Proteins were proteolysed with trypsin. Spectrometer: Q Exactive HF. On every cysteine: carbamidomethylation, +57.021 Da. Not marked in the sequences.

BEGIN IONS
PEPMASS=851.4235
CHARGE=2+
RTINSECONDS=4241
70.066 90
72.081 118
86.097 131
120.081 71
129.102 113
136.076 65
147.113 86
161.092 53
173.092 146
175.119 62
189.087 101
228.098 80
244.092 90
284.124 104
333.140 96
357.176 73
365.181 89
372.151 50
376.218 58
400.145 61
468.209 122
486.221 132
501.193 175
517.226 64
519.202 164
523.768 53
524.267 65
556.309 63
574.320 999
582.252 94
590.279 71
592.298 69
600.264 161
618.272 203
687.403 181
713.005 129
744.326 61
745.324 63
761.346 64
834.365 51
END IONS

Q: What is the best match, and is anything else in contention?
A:
1. TSGSGEVYAYIPTTQK (near certain)

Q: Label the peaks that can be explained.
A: 70.066 P immonium; 72.081 V immonium; 86.097 L/I immonium; 129.102 y1-H2O; 136.076 Y immonium; 147.113 y1; 161.092 a2; 189.087 b2; 228.098 b3-H2O; 333.140 b4; 372.151 b5-H2O; 376.218 y3; 501.193 b6-H2O; 519.202 b6; 556.309 y5-H2O; 574.320 y5; 590.279 a7; 600.264 b7-H2O; 618.272 b7; 687.403 y6; 834.365 b9-H2O